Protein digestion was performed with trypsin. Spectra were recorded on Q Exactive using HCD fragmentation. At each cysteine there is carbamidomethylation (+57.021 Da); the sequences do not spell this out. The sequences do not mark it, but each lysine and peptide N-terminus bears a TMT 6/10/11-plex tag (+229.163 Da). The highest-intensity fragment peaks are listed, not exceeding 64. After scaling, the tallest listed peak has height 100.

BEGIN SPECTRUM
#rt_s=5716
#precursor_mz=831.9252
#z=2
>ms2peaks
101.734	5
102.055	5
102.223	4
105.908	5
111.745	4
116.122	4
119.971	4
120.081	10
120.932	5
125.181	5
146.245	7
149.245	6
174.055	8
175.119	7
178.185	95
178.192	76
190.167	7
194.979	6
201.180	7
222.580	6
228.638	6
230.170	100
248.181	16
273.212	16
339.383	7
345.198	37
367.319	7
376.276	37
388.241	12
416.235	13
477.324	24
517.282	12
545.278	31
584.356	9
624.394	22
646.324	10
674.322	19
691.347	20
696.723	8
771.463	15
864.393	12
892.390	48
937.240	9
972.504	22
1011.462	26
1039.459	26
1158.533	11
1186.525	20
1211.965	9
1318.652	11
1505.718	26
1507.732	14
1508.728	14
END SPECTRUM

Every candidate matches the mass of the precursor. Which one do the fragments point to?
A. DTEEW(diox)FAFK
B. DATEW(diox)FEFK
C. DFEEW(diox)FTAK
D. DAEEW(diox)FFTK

D - DAEEW(diox)FFTK. Count of matched b and y ions: 3 for A, 8 for B, 3 for C and 12 for D.

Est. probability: 0.90
Assignments:
102.06: immonium E
120.08: immonium F
230.17: tag ion
345.20: b1+
376.28: y1+
388.24: a2+
416.24: b2+
477.32: y2+
517.28: a3+
545.28: b3+
624.39: y3+
646.32: a4+
674.32: b4+
771.46: y4+
864.39: a5+
892.39: b5+
972.50: y5-NH3+
1011.46: a6+
1039.46: b6+
1158.53: a7+
1186.53: b7+
1318.65: y8+